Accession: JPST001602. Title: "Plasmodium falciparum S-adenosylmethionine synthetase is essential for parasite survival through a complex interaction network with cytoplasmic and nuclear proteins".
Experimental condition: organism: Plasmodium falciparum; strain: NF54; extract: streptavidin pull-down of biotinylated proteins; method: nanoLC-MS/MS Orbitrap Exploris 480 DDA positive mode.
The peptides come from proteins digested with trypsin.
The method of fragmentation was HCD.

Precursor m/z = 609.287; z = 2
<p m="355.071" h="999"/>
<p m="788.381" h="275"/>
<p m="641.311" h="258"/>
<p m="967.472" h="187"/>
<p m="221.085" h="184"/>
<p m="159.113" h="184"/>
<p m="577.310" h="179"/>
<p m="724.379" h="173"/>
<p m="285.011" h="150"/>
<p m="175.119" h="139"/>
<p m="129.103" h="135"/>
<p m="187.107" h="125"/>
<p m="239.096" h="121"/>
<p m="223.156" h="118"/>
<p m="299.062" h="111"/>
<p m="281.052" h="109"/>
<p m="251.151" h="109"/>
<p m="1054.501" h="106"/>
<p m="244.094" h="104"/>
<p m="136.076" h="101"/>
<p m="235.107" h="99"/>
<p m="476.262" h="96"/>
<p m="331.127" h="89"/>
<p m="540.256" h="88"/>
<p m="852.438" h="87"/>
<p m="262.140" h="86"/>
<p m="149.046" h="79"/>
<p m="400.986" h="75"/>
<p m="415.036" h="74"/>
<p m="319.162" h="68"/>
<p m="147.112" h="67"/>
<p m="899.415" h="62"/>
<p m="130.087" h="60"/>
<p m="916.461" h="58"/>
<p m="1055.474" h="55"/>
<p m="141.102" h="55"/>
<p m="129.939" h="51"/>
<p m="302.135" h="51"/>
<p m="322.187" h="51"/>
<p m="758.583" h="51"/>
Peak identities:
a2: 159.113
y1: 175.119
b2: 187.107
b3: 302.135
y2: 322.187
int(SDQ): 331.127
y4-CH4SO: 476.262
y4: 540.256
y5-CH4SO: 577.310
y5: 641.311
y6-CH4SO: 724.379
y6: 788.381
y7-CH4SO: 852.438
y7-NH3: 899.415
y8-CH4SO: 967.472
y9-CH4SO: 1054.501
Sequence: VSDQFTAM[+15.9949]FR (very strong)
Mods: oxidation on M8
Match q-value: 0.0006
Precursor neutral mass: 1216.559 Da
Residues whose order the peaks leave open: V1-S2, A7-M8